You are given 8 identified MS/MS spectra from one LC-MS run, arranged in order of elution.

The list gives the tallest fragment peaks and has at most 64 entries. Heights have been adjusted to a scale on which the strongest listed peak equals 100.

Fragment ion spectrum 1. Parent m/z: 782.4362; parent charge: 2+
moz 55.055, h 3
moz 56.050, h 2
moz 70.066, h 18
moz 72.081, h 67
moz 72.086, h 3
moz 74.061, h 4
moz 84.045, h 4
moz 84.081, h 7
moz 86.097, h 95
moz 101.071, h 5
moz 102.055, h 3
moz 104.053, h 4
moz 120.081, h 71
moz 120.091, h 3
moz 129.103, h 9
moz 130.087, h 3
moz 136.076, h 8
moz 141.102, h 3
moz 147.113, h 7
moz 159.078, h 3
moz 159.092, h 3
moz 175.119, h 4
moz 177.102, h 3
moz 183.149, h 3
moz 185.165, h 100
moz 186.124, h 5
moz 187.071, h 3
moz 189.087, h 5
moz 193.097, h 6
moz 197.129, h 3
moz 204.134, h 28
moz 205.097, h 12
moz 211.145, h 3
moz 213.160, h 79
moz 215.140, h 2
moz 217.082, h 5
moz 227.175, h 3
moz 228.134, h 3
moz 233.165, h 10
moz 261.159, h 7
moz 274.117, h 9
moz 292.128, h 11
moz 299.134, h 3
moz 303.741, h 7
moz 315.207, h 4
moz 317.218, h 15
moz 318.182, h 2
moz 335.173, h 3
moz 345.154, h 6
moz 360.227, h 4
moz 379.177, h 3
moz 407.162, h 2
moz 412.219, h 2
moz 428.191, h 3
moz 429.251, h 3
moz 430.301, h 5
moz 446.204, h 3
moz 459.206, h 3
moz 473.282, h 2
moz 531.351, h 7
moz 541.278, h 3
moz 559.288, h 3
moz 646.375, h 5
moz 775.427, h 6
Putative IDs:
#1 VLFGSATIEDTLLGK	99%
Calculated monoisotopic mass: 1562.8556 Da; Mass error: +1.5 ppm; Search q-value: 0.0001; Observed mass: 1562.858 Da
What each peak is:
m/z 147.113: y1
m/z 204.134: y2
m/z 317.218: y3
m/z 430.301: y4
m/z 531.351: y5
m/z 646.375: y6
m/z 775.427: y7
m/z 213.160: b2
m/z 360.227: b3
m/z 129.103: y1-H2O
m/z 130.087: y1-NH3
m/z 186.124: y2-H2O
m/z 185.165: a2
m/z 159.078: int SA
m/z 177.102: int FG-CO
m/z 189.087: int DT-CO
m/z 197.129: int TI-H2O
m/z 205.097: int FG
m/z 215.140: int TI
m/z 217.082: int DT
m/z 227.175: int LL
m/z 233.165: int LF-CO
m/z 261.159: int LF
m/z 274.117: int FGS-H2O
m/z 292.128: int FGS
m/z 318.182: int LFG
m/z 459.206: int TIED
m/z 72.081: Imm-V
m/z 74.061: Imm-T
m/z 84.045: Imm-E-H2O
m/z 84.081: Imm-K-NH3
m/z 86.097: Imm-L/I
m/z 102.055: Imm-E
m/z 120.081: Imm-F

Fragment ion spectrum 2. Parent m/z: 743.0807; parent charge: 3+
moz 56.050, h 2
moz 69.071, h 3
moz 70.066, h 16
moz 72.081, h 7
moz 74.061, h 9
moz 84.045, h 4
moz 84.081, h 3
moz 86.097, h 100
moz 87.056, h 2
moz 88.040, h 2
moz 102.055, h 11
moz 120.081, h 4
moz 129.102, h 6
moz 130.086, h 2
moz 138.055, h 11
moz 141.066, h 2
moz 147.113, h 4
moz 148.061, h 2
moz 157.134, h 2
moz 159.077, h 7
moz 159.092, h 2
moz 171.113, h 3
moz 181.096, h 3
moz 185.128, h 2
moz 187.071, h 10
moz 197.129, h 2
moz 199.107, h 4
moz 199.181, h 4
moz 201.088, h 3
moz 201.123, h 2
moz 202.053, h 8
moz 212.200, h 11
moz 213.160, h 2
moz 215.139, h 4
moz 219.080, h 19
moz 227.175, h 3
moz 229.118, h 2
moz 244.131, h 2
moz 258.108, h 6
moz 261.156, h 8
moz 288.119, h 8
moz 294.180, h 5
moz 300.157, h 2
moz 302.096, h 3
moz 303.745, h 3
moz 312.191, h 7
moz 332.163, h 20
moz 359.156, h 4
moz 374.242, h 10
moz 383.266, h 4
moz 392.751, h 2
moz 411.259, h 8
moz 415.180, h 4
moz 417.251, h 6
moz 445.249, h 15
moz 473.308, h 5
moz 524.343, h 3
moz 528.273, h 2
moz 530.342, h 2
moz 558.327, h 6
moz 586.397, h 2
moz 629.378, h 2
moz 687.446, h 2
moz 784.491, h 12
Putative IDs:
#1 AM(ox)LIIADDITGEALPTLVLNK	99%
Calculated monoisotopic mass: 2226.2181 Da; Mass error: +1.0 ppm; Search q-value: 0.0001; Observed mass: 2226.220 Da
What each peak is:
m/z 147.113: y1
m/z 74.061: y1 2+
m/z 261.156: y2
m/z 374.242: y3
m/z 473.308: y4
m/z 586.397: y5
m/z 687.446: y6
m/z 784.491: y7
m/z 392.751: y7 2+
m/z 219.080: b2
m/z 332.163: b3
m/z 445.249: b4
m/z 558.327: b5
m/z 629.378: b6
m/z 129.102: y1-H2O
m/z 130.086: y1-NH3
m/z 244.131: y2-NH3
m/z 417.251: a4
m/z 141.066: int TG-H2O
m/z 157.134: int IA-CO
m/z 159.077: int TG
m/z 171.113: int PT-CO
m/z 181.096: int PT-H2O
m/z 185.128: int IA
m/z 187.071: int AD
m/z 197.129: int IT-H2O
m/z 199.107: int PT
m/z 199.181: int LI-CO
m/z 201.088: int EA
m/z 201.123: int DI-CO
m/z 213.160: int LV
m/z 215.139: int IT
m/z 227.175: int LI
m/z 229.118: int DI
m/z 258.108: int GEA
m/z 288.119: int TGE
m/z 294.180: int LPT-H2O
m/z 300.157: int IAD
m/z 302.096: int ADD
m/z 312.191: int LPT
m/z 359.156: int TGEA
m/z 411.259: int PTLV
m/z 415.180: int IADD
m/z 524.343: int PTLVL
m/z 70.066: Imm-P
m/z 72.081: Imm-V
m/z 84.045: Imm-E-H2O
m/z 84.081: Imm-K-NH3
m/z 86.097: Imm-L/I
m/z 87.056: Imm-N
m/z 88.040: Imm-D
m/z 102.055: Imm-E

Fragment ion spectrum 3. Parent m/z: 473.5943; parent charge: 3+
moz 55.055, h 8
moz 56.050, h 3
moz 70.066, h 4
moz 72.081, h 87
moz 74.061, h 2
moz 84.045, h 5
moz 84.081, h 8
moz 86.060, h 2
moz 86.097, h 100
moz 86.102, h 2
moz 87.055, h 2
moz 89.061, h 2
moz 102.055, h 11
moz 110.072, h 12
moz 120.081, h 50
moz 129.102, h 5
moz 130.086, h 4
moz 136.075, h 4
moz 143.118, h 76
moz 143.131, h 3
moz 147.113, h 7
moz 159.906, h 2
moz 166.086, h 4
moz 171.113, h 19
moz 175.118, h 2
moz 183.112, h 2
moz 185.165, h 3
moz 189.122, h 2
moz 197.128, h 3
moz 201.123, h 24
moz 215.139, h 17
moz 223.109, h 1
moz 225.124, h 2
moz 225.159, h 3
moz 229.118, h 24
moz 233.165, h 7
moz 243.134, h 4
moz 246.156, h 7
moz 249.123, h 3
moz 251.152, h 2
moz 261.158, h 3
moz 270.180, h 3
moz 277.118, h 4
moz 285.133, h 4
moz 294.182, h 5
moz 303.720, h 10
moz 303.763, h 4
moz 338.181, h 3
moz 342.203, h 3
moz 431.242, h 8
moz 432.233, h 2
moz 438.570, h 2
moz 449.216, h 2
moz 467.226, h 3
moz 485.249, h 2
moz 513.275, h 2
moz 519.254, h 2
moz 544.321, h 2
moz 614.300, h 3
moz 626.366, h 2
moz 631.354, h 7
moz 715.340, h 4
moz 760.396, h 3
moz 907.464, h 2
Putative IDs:
#1 GLVELFESLHFK	99%
Calculated monoisotopic mass: 1417.7606 Da; Mass error: +0.4 ppm; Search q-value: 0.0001; Observed mass: 1417.761 Da
What each peak is:
m/z 147.113: y1
m/z 74.061: y1 2+
m/z 294.182: y2
m/z 431.242: y3
m/z 544.321: y4
m/z 631.354: y5
m/z 760.396: y6
m/z 907.464: y7
m/z 171.113: b2
m/z 270.180: b3
m/z 129.102: y1-H2O
m/z 130.086: y1-NH3
m/z 143.118: a2
m/z 183.112: int SL-H2O
m/z 201.123: int SL
m/z 215.139: int EL-CO
m/z 225.124: int EL-H2O
m/z 229.118: int VE
m/z 233.165: int LF-CO
m/z 243.134: int EL
m/z 249.123: int FE-CO
m/z 251.152: int LH
m/z 261.158: int LF
m/z 277.118: int FE
m/z 285.133: int HF
m/z 338.181: int SLH
m/z 342.203: int LVE
m/z 467.226: int ESLH
m/z 485.249: int SLHF
m/z 72.081: Imm-V
m/z 84.045: Imm-E-H2O
m/z 84.081: Imm-K-NH3
m/z 86.097: Imm-L/I
m/z 102.055: Imm-E
m/z 110.072: Imm-H
m/z 120.081: Imm-F

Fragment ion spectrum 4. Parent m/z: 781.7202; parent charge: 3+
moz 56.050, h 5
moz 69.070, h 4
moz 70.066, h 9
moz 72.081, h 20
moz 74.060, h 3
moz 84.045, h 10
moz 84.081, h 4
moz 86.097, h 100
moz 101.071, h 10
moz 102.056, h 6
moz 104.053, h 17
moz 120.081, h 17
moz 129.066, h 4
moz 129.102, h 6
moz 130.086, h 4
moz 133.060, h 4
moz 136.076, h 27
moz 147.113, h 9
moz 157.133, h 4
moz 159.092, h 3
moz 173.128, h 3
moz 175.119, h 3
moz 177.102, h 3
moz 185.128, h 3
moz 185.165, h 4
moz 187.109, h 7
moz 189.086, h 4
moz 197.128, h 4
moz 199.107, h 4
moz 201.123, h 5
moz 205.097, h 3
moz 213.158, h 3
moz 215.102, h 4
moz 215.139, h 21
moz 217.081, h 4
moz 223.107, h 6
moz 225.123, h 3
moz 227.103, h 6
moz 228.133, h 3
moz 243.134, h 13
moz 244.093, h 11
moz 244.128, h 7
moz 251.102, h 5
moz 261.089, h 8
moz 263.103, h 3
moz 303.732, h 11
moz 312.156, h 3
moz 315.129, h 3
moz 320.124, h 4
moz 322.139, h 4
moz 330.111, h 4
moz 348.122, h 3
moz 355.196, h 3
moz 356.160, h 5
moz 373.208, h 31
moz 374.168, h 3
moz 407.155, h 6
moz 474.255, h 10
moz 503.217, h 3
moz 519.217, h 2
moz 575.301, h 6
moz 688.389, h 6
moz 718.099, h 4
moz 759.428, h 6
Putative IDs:
#1 EIMESLGFDQAISYALTTPEK	90%
Calculated monoisotopic mass: 2342.1352 Da; Mass error: +1.5 ppm; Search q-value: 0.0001; Observed mass: 2342.139 Da
What each peak is:
m/z 147.113: y1
m/z 74.060: y1 2+
m/z 373.208: y3
m/z 187.109: y3 2+
m/z 474.255: y4
m/z 575.301: y5
m/z 688.389: y6
m/z 759.428: y7
m/z 243.134: b2
m/z 503.217: b4
m/z 129.102: y1-H2O
m/z 130.086: y1-NH3
m/z 355.196: y3-H2O
m/z 225.123: b2-H2O
m/z 356.160: b3-H2O
m/z 102.056: a1
m/z 215.139: a2
m/z 157.133: int AI-CO
m/z 173.128: int SL-CO
m/z 177.102: int GF-CO
m/z 185.128: int AI
m/z 189.086: int ES-CO
m/z 199.107: int TP
m/z 201.123: int SL
m/z 205.097: int GF
m/z 217.081: int ES
m/z 223.107: int SY-CO
m/z 227.103: int PE
m/z 244.093: int DQ
m/z 251.102: int SY
m/z 261.089: int ME
m/z 263.103: int FD
m/z 315.129: int DQA
m/z 320.124: int GFD
m/z 322.139: int SYA
m/z 330.111: int MES-H2O
m/z 348.122: int MES
m/z 70.066: Imm-P
m/z 84.045: Imm-E-H2O
m/z 84.081: Imm-K-NH3
m/z 86.097: Imm-L/I
m/z 101.071: Imm-Q
m/z 104.053: Imm-M
m/z 120.081: Imm-F
m/z 136.076: Imm-Y

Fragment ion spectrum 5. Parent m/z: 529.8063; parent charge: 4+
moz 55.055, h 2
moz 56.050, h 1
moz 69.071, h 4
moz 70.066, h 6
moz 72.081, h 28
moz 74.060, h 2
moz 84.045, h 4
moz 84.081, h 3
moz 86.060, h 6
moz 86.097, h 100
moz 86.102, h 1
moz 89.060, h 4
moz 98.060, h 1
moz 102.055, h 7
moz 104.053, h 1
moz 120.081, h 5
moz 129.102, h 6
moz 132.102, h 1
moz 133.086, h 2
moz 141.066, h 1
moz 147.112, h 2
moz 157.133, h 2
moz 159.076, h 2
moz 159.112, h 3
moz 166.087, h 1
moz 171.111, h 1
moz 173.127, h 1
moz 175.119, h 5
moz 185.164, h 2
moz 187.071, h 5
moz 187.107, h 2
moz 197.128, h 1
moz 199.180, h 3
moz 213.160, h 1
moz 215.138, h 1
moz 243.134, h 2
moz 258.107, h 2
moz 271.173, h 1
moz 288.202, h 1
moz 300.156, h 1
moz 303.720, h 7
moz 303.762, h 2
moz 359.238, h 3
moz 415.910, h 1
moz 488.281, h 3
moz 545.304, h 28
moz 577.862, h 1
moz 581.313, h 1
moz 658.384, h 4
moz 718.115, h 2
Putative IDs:
#1 KFDKLEIVSVGELIGEAIR	90%
Calculated monoisotopic mass: 2115.1940 Da; Mass error: +1.0 ppm; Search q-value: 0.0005; Observed mass: 2115.196 Da
What each peak is:
m/z 175.119: y1
m/z 288.202: y2
m/z 359.238: y3
m/z 488.281: y4
m/z 545.304: y5
m/z 658.384: y6
m/z 271.173: y2-NH3
m/z 159.076: int GE-CO
m/z 159.112: int VS-CO
m/z 171.111: int IG
m/z 185.164: int IV-CO
m/z 187.071: int GE
m/z 187.107: int VS
m/z 213.160: int IV
m/z 215.138: int LE-CO
m/z 243.134: int LE
m/z 258.107: int GEA
m/z 300.156: int GEL
m/z 72.081: Imm-V
m/z 84.045: Imm-E-H2O
m/z 84.081: Imm-K-NH3
m/z 86.097: Imm-L/I
m/z 102.055: Imm-E
m/z 120.081: Imm-F

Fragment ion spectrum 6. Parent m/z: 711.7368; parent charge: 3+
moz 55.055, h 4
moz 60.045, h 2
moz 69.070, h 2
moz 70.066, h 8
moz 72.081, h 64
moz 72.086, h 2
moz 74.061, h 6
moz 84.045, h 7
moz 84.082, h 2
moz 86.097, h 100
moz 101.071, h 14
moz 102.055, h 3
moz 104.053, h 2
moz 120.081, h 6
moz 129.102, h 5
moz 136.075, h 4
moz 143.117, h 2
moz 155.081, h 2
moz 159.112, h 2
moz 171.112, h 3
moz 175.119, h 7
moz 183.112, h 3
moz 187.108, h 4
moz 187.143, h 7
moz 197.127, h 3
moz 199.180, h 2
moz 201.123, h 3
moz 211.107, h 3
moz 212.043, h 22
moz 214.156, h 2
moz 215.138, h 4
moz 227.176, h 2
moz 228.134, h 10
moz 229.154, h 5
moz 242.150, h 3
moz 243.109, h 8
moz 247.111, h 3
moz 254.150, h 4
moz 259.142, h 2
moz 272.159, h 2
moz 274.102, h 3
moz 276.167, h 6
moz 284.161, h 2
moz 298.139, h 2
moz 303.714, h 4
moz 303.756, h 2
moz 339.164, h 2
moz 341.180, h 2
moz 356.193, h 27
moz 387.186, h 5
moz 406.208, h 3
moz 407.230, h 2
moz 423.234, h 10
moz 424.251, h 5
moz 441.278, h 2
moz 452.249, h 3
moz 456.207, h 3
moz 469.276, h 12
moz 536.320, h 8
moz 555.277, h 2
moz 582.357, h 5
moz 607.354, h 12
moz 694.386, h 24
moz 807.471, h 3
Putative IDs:
#1 INQILGTDLSVATISAIFTR	99%
Calculated monoisotopic mass: 2132.1841 Da; Mass error: +2.1 ppm; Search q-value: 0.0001; Observed mass: 2132.189 Da
What each peak is:
m/z 175.119: y1
m/z 276.167: y2
m/z 423.234: y3
m/z 536.320: y4
m/z 607.354: y5
m/z 694.386: y6
m/z 807.471: y7
m/z 228.134: b2
m/z 356.193: b3
m/z 469.276: b4
m/z 582.357: b5
m/z 259.142: y2-NH3
m/z 406.208: y3-NH3
m/z 211.107: b2-NH3
m/z 339.164: b3-NH3
m/z 452.249: b4-NH3
m/z 441.278: a4
m/z 143.117: int LG-CO
m/z 159.112: int SV-CO
m/z 171.112: int LG
m/z 183.112: int LS-H2O
m/z 187.108: int SV
m/z 187.143: int TI-CO
m/z 197.127: int TI-H2O
m/z 199.180: int IL-CO
m/z 201.123: int LS
m/z 214.156: int QI-CO
m/z 215.138: int TI
m/z 227.176: int IL
m/z 242.150: int QI
m/z 243.109: int NQ
m/z 254.150: int LGT-H2O
m/z 272.159: int LGT
m/z 274.102: int GTD
m/z 387.186: int LGTD
m/z 60.045: Imm-S
m/z 72.081: Imm-V
m/z 74.061: Imm-T
m/z 84.045: Imm-Q-NH3
m/z 86.097: Imm-L/I
m/z 101.071: Imm-Q
m/z 120.081: Imm-F

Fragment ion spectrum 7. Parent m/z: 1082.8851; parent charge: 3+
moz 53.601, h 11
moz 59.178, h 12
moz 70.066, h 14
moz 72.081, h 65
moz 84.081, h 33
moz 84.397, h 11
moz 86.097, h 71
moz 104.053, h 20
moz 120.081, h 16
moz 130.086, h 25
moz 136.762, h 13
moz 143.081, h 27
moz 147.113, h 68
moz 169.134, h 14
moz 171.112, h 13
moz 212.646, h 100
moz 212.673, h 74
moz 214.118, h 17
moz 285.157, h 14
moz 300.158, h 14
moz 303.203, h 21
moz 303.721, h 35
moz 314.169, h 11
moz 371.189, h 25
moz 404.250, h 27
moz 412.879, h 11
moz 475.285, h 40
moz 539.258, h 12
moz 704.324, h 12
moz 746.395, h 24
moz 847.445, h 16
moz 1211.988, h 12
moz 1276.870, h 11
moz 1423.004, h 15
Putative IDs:
#1 AAVEEGFVAGGGTALVNAMAAAAAVEATGDVATGVK	90%
Calculated monoisotopic mass: 3245.6238 Da; Mass error: +3.0 ppm; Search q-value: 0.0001; Observed mass: 3245.633 Da
What each peak is:
m/z 147.113: y1
m/z 303.203: y3
m/z 404.250: y4
m/z 475.285: y5
m/z 746.395: y8
m/z 847.445: y9
m/z 143.081: b2
m/z 371.189: b4
m/z 704.324: b7
m/z 130.086: y1-NH3
m/z 171.112: int AV
m/z 214.118: int VN
m/z 285.157: int VNA
m/z 72.081: Imm-V
m/z 84.081: Imm-K-NH3
m/z 86.097: Imm-L/I
m/z 104.053: Imm-M
m/z 120.081: Imm-F

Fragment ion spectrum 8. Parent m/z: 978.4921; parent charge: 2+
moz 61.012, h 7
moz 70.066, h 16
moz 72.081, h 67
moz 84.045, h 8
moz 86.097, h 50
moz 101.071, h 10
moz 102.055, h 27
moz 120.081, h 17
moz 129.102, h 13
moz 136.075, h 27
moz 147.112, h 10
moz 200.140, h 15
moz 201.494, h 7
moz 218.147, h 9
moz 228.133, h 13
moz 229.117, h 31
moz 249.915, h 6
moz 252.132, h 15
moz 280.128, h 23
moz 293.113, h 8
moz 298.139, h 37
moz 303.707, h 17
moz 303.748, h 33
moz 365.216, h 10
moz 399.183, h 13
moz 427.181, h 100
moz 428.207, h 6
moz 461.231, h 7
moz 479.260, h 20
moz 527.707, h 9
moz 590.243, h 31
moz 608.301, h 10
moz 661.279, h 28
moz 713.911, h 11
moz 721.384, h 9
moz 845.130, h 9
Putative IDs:
#1 (pyro)-QSVEYAYLQAVLENFAK	99%
Calculated monoisotopic mass: 1954.9676 Da; Mass error: +1.0 ppm; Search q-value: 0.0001; Observed mass: 1954.970 Da
What each peak is:
m/z 147.112: y1
m/z 218.147: y2
m/z 365.216: y3
m/z 479.260: y4
m/z 608.301: y5
m/z 721.384: y6
m/z 298.139: b3
m/z 427.181: b4
m/z 590.243: b5
m/z 661.279: b6
m/z 129.102: y1-H2O
m/z 200.140: y2-H2O
m/z 280.128: b3-H2O
m/z 84.045: a1
m/z 399.183: a4
m/z 229.117: int VE
m/z 293.113: int EY
m/z 72.081: Imm-V
m/z 86.097: Imm-L/I
m/z 101.071: Imm-Q
m/z 102.055: Imm-E
m/z 120.081: Imm-F
m/z 136.075: Imm-Y

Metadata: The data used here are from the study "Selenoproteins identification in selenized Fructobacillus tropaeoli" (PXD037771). The sample originates from Fructobacillus tropaeoli. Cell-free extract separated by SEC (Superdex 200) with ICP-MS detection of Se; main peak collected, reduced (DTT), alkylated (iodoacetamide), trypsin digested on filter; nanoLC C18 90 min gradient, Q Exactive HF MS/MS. Recorded for this sample: strain: CRL 2034; material: cell-free extract; medium: MRSf; time: 24 h growth; extract: size-exclusion chromatography selenium peak fraction, trypsin digest. Peptides were generated by digestion with trypsin. Spectra were recorded on Q Exactive HF using HCD fragmentation.